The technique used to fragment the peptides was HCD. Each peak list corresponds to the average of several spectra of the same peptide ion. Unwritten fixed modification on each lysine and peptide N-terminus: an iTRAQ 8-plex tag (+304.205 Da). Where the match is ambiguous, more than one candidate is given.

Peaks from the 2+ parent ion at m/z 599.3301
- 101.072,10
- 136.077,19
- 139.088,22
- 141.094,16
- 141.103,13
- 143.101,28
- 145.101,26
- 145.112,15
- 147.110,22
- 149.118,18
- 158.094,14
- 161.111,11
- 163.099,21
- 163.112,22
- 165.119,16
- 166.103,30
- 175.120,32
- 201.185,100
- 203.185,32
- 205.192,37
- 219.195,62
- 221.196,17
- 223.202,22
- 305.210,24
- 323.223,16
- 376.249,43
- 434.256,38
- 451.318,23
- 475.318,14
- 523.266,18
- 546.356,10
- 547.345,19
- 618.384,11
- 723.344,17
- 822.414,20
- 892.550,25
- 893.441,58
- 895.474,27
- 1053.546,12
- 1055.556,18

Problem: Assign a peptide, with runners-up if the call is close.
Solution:
* AVAEQGYR (99%)

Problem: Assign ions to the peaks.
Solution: Imm-Q = 101.072; Imm-Y = 136.077; y(1)-NH3 = 158.094; y(1) = 175.120; cleaved tag = 305.210; b(1) = 376.249; b(2) = 475.318; y(4) = 523.266; b(3) = 546.356; y(6) = 723.344; y(7) = 822.414

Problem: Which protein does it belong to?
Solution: ATP-dependent RNA helicase RhlE (rhlE, P25888), residues 15 to 22.

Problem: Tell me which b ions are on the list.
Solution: b1, b2 and b3.